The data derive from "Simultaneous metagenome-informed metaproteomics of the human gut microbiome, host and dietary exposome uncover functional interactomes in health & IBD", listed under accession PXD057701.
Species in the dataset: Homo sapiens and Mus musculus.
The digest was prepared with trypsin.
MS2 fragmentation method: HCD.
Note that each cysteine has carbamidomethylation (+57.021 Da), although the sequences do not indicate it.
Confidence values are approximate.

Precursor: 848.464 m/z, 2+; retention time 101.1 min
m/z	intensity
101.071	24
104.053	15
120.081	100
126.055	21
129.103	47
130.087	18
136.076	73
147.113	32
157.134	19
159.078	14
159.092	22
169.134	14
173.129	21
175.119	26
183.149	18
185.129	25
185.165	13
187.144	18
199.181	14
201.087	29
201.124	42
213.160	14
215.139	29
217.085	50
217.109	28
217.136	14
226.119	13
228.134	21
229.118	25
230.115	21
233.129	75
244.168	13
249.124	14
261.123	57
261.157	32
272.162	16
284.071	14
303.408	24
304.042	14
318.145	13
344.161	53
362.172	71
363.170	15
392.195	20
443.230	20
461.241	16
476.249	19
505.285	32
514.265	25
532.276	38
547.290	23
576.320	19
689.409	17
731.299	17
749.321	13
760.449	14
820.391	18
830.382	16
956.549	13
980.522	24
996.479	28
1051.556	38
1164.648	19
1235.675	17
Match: PYTVAIAGYALALMNK
Match confidence: 0.99
Calculated monoisotopic mass: 1694.9066 Da | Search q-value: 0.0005 | Protein's organism: Mus musculus | Neutral mass: 1694.913 Da | Order not fixed by the main ion series: P1-Y2, G8-Y9
Annotated peaks: 147.113 y1; 261.157 y2; 392.195 y3; 505.285 y4; 576.320 y5; 689.409 y6; 760.449 y7; 980.522 y9; 1051.556 y10; 1164.648 y11; 1235.675 y12; 261.123 b2; 362.172 b3; 461.241 b4; 532.276 b5; 129.103 y1-H2O; 130.087 y1-NH3; 344.161 b3-H2O; 443.230 b4-H2O; 514.265 b5-H2O; 233.129 a2; 157.134 int. AI-CO; 173.129 int. TV-CO; 185.129 int. AI; 201.124 int. TV; 272.162 int. TVA; 363.170 int. AGYA; 104.053 imm(M); 136.076 imm(Y)